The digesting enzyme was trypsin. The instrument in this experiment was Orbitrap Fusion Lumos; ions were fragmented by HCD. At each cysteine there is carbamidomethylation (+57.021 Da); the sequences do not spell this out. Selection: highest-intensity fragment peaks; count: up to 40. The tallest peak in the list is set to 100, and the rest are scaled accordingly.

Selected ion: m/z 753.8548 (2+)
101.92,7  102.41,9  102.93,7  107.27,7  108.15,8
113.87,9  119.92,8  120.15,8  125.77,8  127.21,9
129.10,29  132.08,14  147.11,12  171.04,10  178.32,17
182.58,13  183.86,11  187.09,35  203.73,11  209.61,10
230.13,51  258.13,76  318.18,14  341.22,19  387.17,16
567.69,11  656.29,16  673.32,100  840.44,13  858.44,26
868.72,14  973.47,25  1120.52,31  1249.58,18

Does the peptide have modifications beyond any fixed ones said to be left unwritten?
Nope.

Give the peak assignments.
129.10 -> y1-H2O, 147.11 -> y1, 230.13 -> a2, 258.13 -> b2, 318.18 -> y3, 387.17 -> b3, 656.29 -> y6-NH3, 673.32 -> y6, 840.44 -> y8-H2O, 858.44 -> y8, 973.47 -> y9, 1120.52 -> y10, 1249.58 -> y11

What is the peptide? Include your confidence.
AWEFDGKPEENGK
Estimated confidence: 99%